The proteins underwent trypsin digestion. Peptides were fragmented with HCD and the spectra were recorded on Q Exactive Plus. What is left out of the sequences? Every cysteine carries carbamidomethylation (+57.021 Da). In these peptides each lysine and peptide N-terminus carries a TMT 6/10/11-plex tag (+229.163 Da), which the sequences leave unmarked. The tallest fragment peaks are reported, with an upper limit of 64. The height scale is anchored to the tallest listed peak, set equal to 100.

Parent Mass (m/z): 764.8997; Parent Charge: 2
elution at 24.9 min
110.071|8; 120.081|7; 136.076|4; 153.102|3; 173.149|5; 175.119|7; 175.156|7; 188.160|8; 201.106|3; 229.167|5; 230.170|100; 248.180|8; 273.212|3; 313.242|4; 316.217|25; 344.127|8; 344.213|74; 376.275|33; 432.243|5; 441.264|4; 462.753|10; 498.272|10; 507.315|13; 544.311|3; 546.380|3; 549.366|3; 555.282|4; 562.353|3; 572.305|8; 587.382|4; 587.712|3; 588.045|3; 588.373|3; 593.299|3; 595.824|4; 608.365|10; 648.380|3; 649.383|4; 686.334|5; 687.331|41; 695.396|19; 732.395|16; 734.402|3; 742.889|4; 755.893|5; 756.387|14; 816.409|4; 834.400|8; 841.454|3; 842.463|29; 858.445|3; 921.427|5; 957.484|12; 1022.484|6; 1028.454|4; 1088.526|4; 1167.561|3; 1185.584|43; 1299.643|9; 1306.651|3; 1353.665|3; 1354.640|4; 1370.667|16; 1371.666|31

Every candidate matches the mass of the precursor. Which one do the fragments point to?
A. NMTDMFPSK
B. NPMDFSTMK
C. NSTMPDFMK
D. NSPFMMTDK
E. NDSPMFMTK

Answer: B, NPMDFSTMK.

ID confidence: 99%
Fragment matches: [(376.275, "y1"), (507.315, "y2"), (608.365, "y3"), (695.396, "y4"), (842.463, "y5"), (957.484, "y6"), (1088.526, "y7"), (1185.584, "y8"), (593.299, "y8++"), (344.213, "b1"), (441.264, "b2"), (572.305, "b3"), (687.331, "b4"), (834.400, "b5"), (921.427, "b6"), (1022.484, "b7"), (1167.561, "y8-H2O"), (555.282, "b3-NH3"), (316.217, "a1"), (544.311, "a3"), (755.893, "precursor-H2O++"), (756.387, "precursor-NH3++"), (344.127, "int PMD"), (120.081, "Imm-F"), (230.170, "intact tag")]